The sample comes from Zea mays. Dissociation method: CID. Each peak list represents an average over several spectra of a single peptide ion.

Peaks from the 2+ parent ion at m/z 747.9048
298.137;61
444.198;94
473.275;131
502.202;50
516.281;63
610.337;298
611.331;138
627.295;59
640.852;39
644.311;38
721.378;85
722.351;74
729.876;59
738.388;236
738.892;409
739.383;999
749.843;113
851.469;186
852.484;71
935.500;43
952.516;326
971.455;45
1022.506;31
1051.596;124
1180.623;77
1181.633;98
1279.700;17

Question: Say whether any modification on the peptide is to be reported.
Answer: No modification to report.

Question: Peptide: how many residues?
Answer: The peptide has 13 residues.

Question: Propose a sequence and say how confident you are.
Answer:
- QSVEVTLQHGQIR	0.99

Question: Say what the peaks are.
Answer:
mz,ion
739.383,p-NH3++
738.892,p-H2O++
952.516,y8+
610.337,y5+
738.388,y6+
851.469,y7+
611.331,y5+ isotope
473.275,y4+
1051.596,y9+
1181.633,y10+ isotope
444.198,b4+
1180.623,y10+
852.484,y7+ isotope
298.137,b3-NH3+
627.295,b6-NH3+
935.500,y8-NH3+
644.311,b6+
1022.506,b9+
1279.700,y11+